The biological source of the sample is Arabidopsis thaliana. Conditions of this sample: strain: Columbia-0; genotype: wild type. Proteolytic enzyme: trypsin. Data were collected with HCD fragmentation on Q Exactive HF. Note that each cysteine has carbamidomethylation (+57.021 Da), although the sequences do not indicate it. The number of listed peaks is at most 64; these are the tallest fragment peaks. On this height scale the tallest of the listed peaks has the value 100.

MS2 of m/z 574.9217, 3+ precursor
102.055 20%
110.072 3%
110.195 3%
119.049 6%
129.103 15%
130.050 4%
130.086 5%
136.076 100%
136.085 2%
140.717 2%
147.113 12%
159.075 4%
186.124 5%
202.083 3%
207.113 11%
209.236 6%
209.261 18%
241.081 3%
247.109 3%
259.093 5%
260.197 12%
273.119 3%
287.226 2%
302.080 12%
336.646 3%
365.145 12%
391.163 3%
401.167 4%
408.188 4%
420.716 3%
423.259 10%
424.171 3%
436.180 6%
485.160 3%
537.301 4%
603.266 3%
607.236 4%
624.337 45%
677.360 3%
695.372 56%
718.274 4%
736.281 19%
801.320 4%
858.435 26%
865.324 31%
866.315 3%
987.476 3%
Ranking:
1) M[Oxidation]DKSEEEYASNYLK - 99%
PTMs: oxidation on M1 | Matched intensity: 80% | Cleavages seen: 10 of 13 | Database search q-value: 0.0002 | Order not shown by the fragments: M1-K3, S4-E5
What each peak is: E immonium = 102.055, y1-H2O = 129.103, y1-NH3 = 130.086, Y immonium = 136.076, y1 = 147.113, int. AS = 159.075, int. SN = 202.083, int. EE-H2O = 241.081, int. EE = 259.093, y2 = 260.197, int. ASN = 273.119, int. SNY = 365.145, b3 = 391.163, y7-H2O++ = 420.716, y3 = 423.259, int. YASN = 436.180, y4 = 537.301, b5 = 607.236, y5 = 624.337, y6-H2O = 677.360, y6 = 695.372, b6-H2O = 718.274, b6 = 736.281, b7-CH4SO = 801.320, y7 = 858.435, b7 = 865.324, y8 = 987.476